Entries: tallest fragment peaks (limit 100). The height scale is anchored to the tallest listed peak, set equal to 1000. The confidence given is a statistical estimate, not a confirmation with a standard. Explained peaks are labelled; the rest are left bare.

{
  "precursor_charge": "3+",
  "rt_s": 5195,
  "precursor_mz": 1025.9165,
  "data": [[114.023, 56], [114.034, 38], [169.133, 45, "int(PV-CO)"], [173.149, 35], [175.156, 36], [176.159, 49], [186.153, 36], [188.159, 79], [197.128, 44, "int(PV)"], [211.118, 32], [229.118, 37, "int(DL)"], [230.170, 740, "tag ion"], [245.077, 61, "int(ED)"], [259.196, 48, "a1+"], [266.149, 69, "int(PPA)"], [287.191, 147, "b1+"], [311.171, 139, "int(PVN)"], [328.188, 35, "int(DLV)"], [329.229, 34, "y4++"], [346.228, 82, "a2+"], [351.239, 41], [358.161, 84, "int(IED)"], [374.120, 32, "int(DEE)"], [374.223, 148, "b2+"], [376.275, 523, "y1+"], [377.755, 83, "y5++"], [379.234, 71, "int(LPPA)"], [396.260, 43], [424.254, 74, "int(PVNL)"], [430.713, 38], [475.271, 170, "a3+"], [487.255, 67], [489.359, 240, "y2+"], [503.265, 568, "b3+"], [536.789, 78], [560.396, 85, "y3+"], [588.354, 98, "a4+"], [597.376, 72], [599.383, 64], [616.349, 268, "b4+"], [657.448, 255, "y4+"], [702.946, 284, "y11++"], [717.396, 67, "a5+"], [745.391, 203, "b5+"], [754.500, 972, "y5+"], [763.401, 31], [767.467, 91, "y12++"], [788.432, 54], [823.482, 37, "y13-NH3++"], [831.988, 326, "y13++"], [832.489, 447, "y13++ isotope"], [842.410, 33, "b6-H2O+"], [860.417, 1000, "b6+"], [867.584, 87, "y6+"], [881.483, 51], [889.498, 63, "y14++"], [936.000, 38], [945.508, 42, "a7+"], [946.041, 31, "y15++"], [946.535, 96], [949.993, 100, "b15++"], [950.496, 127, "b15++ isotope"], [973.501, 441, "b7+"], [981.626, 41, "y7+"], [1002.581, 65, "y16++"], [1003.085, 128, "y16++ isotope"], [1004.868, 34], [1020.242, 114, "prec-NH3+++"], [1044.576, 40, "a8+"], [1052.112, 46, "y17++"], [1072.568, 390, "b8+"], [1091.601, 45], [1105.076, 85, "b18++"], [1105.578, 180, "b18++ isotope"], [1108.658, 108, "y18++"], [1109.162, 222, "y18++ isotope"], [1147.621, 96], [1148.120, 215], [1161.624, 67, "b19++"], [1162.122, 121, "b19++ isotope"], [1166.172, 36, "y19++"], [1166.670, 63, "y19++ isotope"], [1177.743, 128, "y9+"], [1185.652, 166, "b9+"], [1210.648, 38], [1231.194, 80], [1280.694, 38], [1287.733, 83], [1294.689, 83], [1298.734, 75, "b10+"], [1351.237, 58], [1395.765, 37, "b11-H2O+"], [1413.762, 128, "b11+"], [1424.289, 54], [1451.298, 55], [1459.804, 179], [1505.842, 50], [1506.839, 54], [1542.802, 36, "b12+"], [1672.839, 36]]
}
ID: [+229.1629]-GSEIEDLVLLDEEARPVNLPPALK[+229.1629], 99%
Modified residues: a TMT 6/10/11-plex tag on the N-terminus and a TMT 6/10/11-plex tag on K24
Calculated monoisotopic mass: 3074.7269 Da
Mass error: +0.2 ppm
Protein match: CDKN2A-interacting protein (Cdkn2aip, Q8BI72)
Organism: Mus musculus
Observed mass: 3074.728 Da
Residues whose order the peaks leave open: A14-R15, P16-V17

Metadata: The study covers Homo sapiens and Mus musculus. Conditions of this sample: method: TMT isobaric labelling, high pH reversed-phase fractionation, nanoLC-MS/MS DDA; fraction: fraction 11. Protein cleavage by trypsin. Fragmentation type: HCD.